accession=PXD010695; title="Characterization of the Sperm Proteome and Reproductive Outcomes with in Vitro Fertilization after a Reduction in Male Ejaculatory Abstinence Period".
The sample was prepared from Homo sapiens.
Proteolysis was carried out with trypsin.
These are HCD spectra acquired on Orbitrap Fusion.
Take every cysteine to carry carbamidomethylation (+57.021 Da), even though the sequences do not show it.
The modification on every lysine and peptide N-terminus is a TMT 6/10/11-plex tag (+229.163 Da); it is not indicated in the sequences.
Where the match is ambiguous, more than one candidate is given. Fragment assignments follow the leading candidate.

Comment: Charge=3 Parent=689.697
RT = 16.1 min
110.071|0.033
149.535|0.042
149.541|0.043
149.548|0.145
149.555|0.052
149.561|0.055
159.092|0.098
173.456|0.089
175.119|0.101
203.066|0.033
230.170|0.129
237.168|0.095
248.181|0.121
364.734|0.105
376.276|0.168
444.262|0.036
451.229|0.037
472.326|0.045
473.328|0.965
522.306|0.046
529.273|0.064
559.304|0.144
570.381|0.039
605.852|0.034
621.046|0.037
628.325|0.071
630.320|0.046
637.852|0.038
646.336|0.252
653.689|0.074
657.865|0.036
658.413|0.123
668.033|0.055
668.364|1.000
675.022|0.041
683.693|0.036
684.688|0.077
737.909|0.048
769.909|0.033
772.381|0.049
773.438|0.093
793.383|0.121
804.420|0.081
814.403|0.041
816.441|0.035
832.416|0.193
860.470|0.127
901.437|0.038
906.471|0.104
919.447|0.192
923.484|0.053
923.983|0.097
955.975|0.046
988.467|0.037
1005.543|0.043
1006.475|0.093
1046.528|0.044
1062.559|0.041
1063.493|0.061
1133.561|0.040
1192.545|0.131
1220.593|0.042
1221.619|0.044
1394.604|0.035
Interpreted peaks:
ion	m/z
y1+ +R	175.12
y4+ +PQE	529.27
y5+ +T	630.32
y6+ +Y	793.38
y7+ +I	906.47
y8+ +V	1005.54
b9++	637.85
b11++ +YT	769.91
parent-CH4SO+++	668.36
parent-H2O+++	683.69
whole tag	230.17
ID: TTRPETM[Oxidation]VIYTPQER - high
Explained intensity: 26%
Protein's organism: Homo sapiens
Neutral mass: 2066.069 Da
Order taken from the database: T1-M7, P12-E14